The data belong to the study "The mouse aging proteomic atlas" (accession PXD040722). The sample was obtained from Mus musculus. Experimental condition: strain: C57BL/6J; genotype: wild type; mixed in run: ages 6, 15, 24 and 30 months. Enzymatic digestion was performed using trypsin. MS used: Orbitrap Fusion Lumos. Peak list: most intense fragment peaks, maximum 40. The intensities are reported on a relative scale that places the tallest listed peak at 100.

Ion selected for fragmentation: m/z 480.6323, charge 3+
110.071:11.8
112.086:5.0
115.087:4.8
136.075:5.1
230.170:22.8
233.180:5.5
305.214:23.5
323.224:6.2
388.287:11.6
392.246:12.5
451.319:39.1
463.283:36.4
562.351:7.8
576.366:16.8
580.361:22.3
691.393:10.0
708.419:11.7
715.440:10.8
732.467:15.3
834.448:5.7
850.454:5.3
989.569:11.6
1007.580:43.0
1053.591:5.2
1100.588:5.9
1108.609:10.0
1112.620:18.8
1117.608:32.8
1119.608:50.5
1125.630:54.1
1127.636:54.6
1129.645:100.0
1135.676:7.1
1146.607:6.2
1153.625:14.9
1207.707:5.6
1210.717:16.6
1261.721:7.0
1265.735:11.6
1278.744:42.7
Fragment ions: y1 +K[TMTpro] = 451.319, y2 +E = 580.361, y3 +Q = 708.419, b1 +[TMTpro]-S = 392.246, b2 +A = 463.283, b3 +L = 576.366, b4 +R = 732.467, b6 +QE = 989.569, y2-H2O = 562.351, y3-NH3 = 691.393, b4-NH3 = 715.440, immonium R-NH3 = 112.086, cleaved tag = 305.214
Proposed peptide: [TMTpro]-SALRQEK[TMTpro] (99%)
Formula: C50[13C]14H112N14[15N]4O18; Mass error: -0.2 ppm; Explained intensity: 28%; Bond coverage: 6 of 6; Measured neutral mass: 1438.875 Da